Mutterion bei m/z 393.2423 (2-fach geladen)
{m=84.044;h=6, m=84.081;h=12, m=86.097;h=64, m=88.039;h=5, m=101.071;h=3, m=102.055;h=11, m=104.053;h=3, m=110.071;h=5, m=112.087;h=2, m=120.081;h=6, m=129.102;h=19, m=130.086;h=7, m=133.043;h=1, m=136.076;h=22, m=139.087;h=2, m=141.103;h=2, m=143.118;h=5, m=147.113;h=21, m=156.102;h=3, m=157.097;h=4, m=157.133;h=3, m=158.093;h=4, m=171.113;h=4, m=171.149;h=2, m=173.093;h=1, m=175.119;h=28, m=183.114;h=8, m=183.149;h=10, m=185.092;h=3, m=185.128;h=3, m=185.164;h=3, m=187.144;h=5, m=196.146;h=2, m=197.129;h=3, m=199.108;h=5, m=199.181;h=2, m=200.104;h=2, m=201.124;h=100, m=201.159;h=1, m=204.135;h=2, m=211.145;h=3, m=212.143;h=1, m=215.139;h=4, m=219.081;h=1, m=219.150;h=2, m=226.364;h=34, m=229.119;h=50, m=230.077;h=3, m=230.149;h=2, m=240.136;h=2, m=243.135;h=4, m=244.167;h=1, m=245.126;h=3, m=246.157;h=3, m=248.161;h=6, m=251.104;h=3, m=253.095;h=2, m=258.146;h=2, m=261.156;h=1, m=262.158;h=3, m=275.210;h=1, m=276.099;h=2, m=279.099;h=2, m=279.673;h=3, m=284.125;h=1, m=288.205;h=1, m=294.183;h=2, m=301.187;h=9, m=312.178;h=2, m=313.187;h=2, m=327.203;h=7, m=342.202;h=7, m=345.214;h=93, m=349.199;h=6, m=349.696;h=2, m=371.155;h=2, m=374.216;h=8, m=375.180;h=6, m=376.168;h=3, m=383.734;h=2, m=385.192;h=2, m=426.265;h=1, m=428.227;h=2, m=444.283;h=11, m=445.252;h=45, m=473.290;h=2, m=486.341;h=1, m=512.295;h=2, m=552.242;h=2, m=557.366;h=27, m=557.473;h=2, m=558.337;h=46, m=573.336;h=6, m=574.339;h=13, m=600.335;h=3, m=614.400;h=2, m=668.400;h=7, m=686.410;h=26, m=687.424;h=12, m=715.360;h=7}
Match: VELVPTK (0.99)
Mods: none
Formula: C36H64N8O11
Error: +0.8 ppm
Bonds covered: 6 of 6
Organism: Homo sapiens
Measured neutral mass: 784.470 Da
Peak labels: 84.044 (immonium E-H2O) | 84.081 (immonium K-NH3) | 86.097 (immonium L/I) | 102.055 (immonium E) | 129.102 (y1-H2O+) | 130.086 (y1-NH3+) | 147.113 (y1+) | 171.113 (int. PT-CO) | 197.129 (int. VP) | 199.108 (int. PT) | 201.124 (a2+) | 215.139 (int. EL-CO) | 229.119 (b2+) | 230.149 (y2-H2O+) | 243.135 (int. EL) | 248.161 (y2+) | 327.203 (y3-H2O+) | 342.202 (b3+) | 345.214 (y3+) | 444.283 (y4+) | 557.366 (y5+) | 668.400 (y6-H2O+) | 686.410 (y6+)

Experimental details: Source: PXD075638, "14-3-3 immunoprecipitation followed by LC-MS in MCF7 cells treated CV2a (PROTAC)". Sample origin: Homo sapiens. Pan-14-3-3 antibody immunoprecipitation from 1 mg lysate on protein A/G magnetic beads, on-bead trypsin digestion, C18 desalting; nanoLC C18 50 cm, 68 min gradient, Orbitrap Exploris 480, DDA HCD positive mode. Sample conditions: strain: MCF7; material: cells; extract: pan-14-3-3 immunoprecipitation. The proteins had been digested by trypsin. MS/MS on Orbitrap Exploris 480, fragmentation by HCD.